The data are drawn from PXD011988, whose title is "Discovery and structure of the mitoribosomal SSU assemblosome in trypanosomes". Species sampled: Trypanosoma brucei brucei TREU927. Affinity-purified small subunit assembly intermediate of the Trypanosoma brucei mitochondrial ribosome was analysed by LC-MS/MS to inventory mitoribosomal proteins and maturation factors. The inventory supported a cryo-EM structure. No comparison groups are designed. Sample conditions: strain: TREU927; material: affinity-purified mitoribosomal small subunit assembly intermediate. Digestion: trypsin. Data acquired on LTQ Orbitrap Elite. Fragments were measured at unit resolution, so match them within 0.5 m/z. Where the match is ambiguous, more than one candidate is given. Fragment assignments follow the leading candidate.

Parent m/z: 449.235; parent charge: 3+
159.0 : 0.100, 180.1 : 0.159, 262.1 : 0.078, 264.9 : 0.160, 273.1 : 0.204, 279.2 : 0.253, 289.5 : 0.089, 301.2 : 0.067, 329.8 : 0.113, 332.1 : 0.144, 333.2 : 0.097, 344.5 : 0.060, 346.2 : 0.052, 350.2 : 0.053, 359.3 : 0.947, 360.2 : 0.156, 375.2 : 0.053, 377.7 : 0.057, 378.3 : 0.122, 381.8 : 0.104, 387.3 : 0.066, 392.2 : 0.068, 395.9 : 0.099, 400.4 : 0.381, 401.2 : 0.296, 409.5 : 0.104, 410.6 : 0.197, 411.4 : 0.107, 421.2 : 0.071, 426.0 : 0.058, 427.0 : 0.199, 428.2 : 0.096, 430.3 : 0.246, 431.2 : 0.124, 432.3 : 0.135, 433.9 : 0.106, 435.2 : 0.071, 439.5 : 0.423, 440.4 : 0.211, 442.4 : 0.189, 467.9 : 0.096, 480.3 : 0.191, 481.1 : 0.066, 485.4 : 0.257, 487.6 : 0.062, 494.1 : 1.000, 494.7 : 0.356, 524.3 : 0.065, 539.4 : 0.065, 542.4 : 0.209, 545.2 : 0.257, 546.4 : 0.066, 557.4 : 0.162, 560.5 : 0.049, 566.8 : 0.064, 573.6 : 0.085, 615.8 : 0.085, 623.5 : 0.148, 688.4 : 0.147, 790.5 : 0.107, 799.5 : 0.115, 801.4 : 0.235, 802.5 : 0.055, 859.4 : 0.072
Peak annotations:
262.1 → y2 +SR
359.3 → y3 +P
545.2 → y4 +W
329.8 → y5^2 +L
467.9 → y7^2 +FE
688.4 → b6
801.4 → b7 +L
494.1 → b8^2 +W
392.2 → b7-H2O^2
485.4 → b8-H2O^2
159.0 → immonium W
360.2 → y3 13C
546.4 → y4 13C
802.5 → b7 13C
Peptide: KPDAFELWPSR
Conf.: 98%
PTMs: none; Calculated mass: 1344.6826 Da; Intensity explained: 35%; Backbone bonds with an ion: 5 of 10; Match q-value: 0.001; Stretches of unproven order: K1-A4, F5-E6, S10-R11